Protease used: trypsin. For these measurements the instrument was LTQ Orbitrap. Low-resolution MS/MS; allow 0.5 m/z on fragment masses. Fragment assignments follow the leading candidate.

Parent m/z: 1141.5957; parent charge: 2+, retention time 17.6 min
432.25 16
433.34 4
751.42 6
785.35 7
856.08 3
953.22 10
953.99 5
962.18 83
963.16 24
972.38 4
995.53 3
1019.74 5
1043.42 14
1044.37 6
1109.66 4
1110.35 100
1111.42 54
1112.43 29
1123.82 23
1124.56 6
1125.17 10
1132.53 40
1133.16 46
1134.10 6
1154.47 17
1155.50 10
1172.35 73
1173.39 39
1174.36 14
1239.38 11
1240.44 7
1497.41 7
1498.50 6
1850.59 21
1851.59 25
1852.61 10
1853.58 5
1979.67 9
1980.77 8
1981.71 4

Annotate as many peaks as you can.
* 432.25 = y3
* 433.34 = y3 isotope
* 785.35 = b7
* 856.08 = y16²⁺
* 953.22 = y18-H2O²⁺ or y18-NH3²⁺
* 962.18 = y18²⁺
* 972.38 = y9
* 995.53 = b9
* 1019.74 = y19²⁺
* 1043.42 = y10
* 1044.37 = y10 isotope
* 1110.35 = b10
* 1111.42 = b10 isotope
* 1132.53 = p-H2O²⁺
* 1154.47 = y11-H2O
* 1155.50 = y11-H2O isotope
* 1172.35 = y11
* 1173.39 = y11 isotope
* 1239.38 = b11
* 1240.44 = b11 isotope
* 1497.41 = y14
* 1498.50 = y14 isotope
* 1850.59 = b18
* 1851.59 = b18 isotope
* 1979.67 = b19
* 1980.77 = b19 isotope

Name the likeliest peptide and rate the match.
IMDVLGRPIDEAGPIASDEKR
P(correct): 0.99

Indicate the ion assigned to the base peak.
The ion at m/z 1110.35 is b10, corresponding to the first 10 residues (IMDVLGRPID), charge 1+.

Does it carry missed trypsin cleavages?
1 left uncut: after K20.

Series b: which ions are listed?
b7, b9, b10, b11, b18 and b19.

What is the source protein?
ATP synthase subunit beta (atpD, A0AAW4QE12, Ralstonia pickettii), residues 96 to 116.